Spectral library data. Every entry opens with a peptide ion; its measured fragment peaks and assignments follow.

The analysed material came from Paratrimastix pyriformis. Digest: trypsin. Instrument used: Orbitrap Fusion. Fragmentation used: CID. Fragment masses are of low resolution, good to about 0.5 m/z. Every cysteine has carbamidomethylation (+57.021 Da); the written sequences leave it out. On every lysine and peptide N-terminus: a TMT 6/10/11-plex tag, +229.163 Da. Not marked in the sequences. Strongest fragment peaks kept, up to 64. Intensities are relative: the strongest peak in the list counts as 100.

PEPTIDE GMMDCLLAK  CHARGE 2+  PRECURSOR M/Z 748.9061
230.2 ... 15; 287.2 ... 7 (b1); 376.3 ... 34 (y1); 390.4 ... 10 (a2); 393.3 ... 19; 418.2 ... 14 (b2); 447.4 ... 20 (y2); 475.3 ... 7; 506.3 ... 25; 549.3 ... 10 (b3);
560.3 ... 23 (y3); 659.1 ... 6; 661.5 ... 11; 663.2 ... 8; 664.2 ... 100 (b4); 665.3 ... 9 (b4+i); 667.3 ... 6; 671.2 ... 18; 673.3 ... 11 (y4); 674.3 ... 13;
688.1 ... 7; 689.1 ... 14; 696.8 ... 9; 703.4 ... 8; 712.7 ... 6; 713.6 ... 9; 716.9 ... 41; 718.4 ... 22; 722.0 ... 8; 723.5 ... 7;
726.7 ... 13; 730.9 ... 15; 731.7 ... 11; 733.3 ... 9; 737.0 ... 13; 740.1 ... 82 (p-18(2+)); 778.5 ... 9; 779.4 ... 16; 797.2 ... 11; 817.4 ... 11;
824.3 ... 15 (b5); 833.5 ... 80 (y5); 834.6 ... 11 (y5+i); 839.8 ... 17; 873.4 ... 13; 918.7 ... 7; 937.3 ... 18 (b6); 948.6 ... 16 (y6); 987.8 ... 8; 991.6 ... 47;
1050.6 ... 34 (b7); 1079.7 ... 17 (y7); 1104.6 ... 7 (b8-17); 1121.6 ... 23 (b8); 1122.6 ... 7 (b8+i); 1139.7 ... 7; 1267.8 ... 25; 1324.7 ... 10; 1338.8 ... 11; 1339.7 ... 15;
1341.8 ... 41; 1342.8 ... 62; 1343.9 ... 8; 1368.8 ... 7
Confidence in the match: very high, 99%

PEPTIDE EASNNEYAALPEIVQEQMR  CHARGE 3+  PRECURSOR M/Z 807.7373
306.1 ... 4 (y2); 340.3 ... 3; 434.1 ... 5 (y3); 437.7 ... 3; 438.4 ... 4; 439.2 ... 4; 496.4 ... 3; 519.6 ... 29 (b7(2+)); 546.0 ... 8; 546.8 ... 4;
554.6 ... 38; 555.3 ... 56; 557.0 ... 5; 563.3 ... 9 (y4); 564.2 ... 7; 565.6 ... 79 (y9(2+)); 567.2 ... 6; 581.5 ... 6; 582.4 ... 6; 589.4 ... 3;
590.1 ... 40 (b9(2+)); 590.8 ... 100; 622.3 ... 15 (y10(2+)); 638.8 ... 3; 647.3 ... 53 (b10(2+)); 691.2 ... 14 (y5); 692.3 ... 8 (y5+i); 693.1 ... 3; 740.8 ... 3; 774.6 ... 3 (y13(2+));
787.7 ... 3; 790.3 ... 16 (y6); 791.3 ... 9 (y6+i); 793.5 ... 5; 796.0 ... 4; 817.0 ... 7; 824.3 ... 3; 825.2 ... 3; 866.4 ... 8 (b14(2+)); 867.3 ... 7;
874.3 ... 8 (b6); 875.3 ... 8; 876.1 ... 3; 904.3 ... 4; 994.9 ... 8 (b16(2+)); 995.8 ... 8; 1059.3 ... 3; 1108.5 ... 3 (b8); 1109.6 ... 4; 1112.6 ... 4;
1124.4 ... 4; 1125.1 ... 10; 1129.5 ... 56 (y9); 1130.6 ... 74; 1131.6 ... 33; 1132.6 ... 7; 1179.6 ... 10 (b9); 1180.5 ... 12; 1181.6 ... 7; 1243.8 ... 4;
1292.7 ... 21 (b10); 1293.7 ... 33; 1294.8 ... 17; 1296.4 ... 3
Confidence in the match: very high, 99%

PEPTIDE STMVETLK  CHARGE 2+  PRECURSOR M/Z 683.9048
230.3 ... 20; 317.2 ... 5 (b1); 329.2 ... 7; 376.3 ... 46 (y1); 400.5 ... 7; 418.4 ... 9 (b2); 447.2 ... 5; 489.3 ... 11 (y2); 521.3 ... 6 (a3); 529.4 ... 6;
549.3 ... 26 (b3); 590.3 ... 41 (y3); 592.5 ... 6; 596.3 ... 7; 605.3 ... 7; 620.2 ... 6; 622.6 ... 6; 626.4 ... 5; 629.8 ... 7; 637.8 ... 6;
639.4 ... 7; 642.2 ... 5; 648.2 ... 33 (b4); 649.4 ... 7 (b4+i); 650.7 ... 8; 651.8 ... 78; 652.9 ... 13; 656.5 ... 6; 657.5 ... 6; 661.8 ... 35;
662.9 ... 12; 665.9 ... 15; 666.9 ... 5; 667.9 ... 17; 669.3 ... 6; 672.1 ... 9; 673.2 ... 5; 674.9 ... 100 (p-18(2+)); 677.4 ... 6; 702.3 ... 5 (y4-17);
714.2 ... 5; 719.4 ... 36 (y4); 720.3 ... 5 (y4+i); 724.6 ... 6; 777.3 ... 39 (b5); 818.4 ... 32 (y5); 834.6 ... 5; 837.5 ... 5; 858.2 ... 9; 860.4 ... 5 (b6-18);
878.4 ... 8 (b6); 879.0 ... 7; 949.5 ... 12 (y6); 973.4 ... 14 (b7-18); 991.4 ... 8 (b7); 992.1 ... 7; 1038.5 ... 10; 1050.7 ... 16 (y7); 1137.8 ... 21; 1208.8 ... 24;
1209.8 ... 62; 1210.8 ... 8; 1211.8 ... 17; 1212.7 ... 35
Confidence in the match: very high, 99%

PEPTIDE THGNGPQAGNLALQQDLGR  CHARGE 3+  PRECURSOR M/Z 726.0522
230.2 ... 26; 343.3 ... 16; 376.3 ... 13; 397.3 ... 8 (b6(2+)); 461.1 ... 11 (b7(2+)); 461.8 ... 10; 472.2 ... 20; 473.3 ... 14; 488.2 ... 8; 494.9 ... 9;
496.8 ... 16 (b8(2+)); 497.8 ... 10; 505.2 ... 12; 506.3 ... 12; 507.2 ... 11; 525.3 ... 18 (b3 or b9(2+)); 529.5 ... 13; 573.6 ... 15; 574.9 ... 9; 582.5 ... 29 (b10(2+));
586.5 ... 8; 588.3 ... 15 (y5); 630.3 ... 11; 639.1 ... 100 (b11(2+)); 640.4 ... 10; 644.2 ... 19; 665.4 ... 9; 666.0 ... 12; 674.5 ... 82 (b12(2+)); 693.4 ... 8;
694.3 ... 9; 695.2 ... 11; 704.3 ... 16; 705.3 ... 21; 706.3 ... 14; 708.3 ... 30; 714.9 ... 17; 716.2 ... 21 (y6); 717.3 ... 56; 720.6 ... 11;
795.2 ... 12 (b14(2+)); 807.3 ... 9; 808.3 ... 12; 829.5 ... 28 (y7); 830.3 ... 12 (y7+i); 900.4 ... 34 (y8); 901.5 ... 19 (y8+i); 908.5 ... 11; 916.6 ... 10 (b16(2+)); 946.5 ... 13;
973.3 ... 16 (b17(2+)); 979.6 ... 20; 980.5 ... 12; 1006.4 ... 10; 1076.6 ... 13; 1108.6 ... 13; 1109.5 ... 14; 1184.7 ... 9 (y11); 1185.7 ... 10; 1293.7 ... 13;
1294.8 ... 15; 1295.8 ... 15; 1296.8 ... 24; 1297.7 ... 11
Confidence in the match: very high, 99%